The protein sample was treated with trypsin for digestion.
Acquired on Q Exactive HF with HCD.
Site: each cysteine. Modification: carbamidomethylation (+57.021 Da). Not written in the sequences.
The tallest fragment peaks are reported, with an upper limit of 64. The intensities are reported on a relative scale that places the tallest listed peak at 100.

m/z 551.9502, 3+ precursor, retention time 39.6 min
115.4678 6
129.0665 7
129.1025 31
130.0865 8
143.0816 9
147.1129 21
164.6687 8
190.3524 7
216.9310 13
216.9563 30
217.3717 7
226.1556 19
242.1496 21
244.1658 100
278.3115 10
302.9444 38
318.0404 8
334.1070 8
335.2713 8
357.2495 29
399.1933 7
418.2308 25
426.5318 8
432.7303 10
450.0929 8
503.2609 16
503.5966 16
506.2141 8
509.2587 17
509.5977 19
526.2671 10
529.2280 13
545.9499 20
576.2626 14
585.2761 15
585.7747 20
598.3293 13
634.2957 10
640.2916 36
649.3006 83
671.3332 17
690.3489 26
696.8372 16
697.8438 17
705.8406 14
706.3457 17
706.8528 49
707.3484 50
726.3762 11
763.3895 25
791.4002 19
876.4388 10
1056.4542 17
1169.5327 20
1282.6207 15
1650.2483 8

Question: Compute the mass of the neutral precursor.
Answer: The m/z less the proton mass (1.00728), all multiplied by 3, is 1652.829 Da.

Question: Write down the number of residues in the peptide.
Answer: 15 residues in total.

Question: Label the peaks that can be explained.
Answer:
mz,ion
147.11,y1
244.17,y2
357.25,y3
690.35,y6
791.40,y7
671.33,y11++
706.85,y12++
763.39,y13++
129.07,b2
242.15,b3
598.33,b6
526.27,b10++
649.30,b12++
705.84,b13++
129.10,y1-H2O
130.09,y1-NH3
226.16,y2-H2O
697.84,y12-H2O++
640.29,b12-H2O++
696.84,b13-H2O++
545.95,precursor-H2O+++
334.11,int SMD
706.35,b13++ isotope
707.35,y12++ isotope

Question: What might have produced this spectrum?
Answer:
- GALAERQHTSMDLPK (prob. 99%)

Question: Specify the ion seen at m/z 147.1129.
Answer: The ion observed at m/z 147.1129 is y1. It represents the last residue (K), charge 1+.

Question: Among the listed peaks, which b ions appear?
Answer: b2, b3, b6, b10, b12 and b13.

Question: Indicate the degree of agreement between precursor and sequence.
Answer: Calculation gives m/z 551.9508, hence an error of -1.0 ppm.

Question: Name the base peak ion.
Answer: Assignment for m/z 244.1658: y2, i.e. the last 2 residues (PK), charge 1+.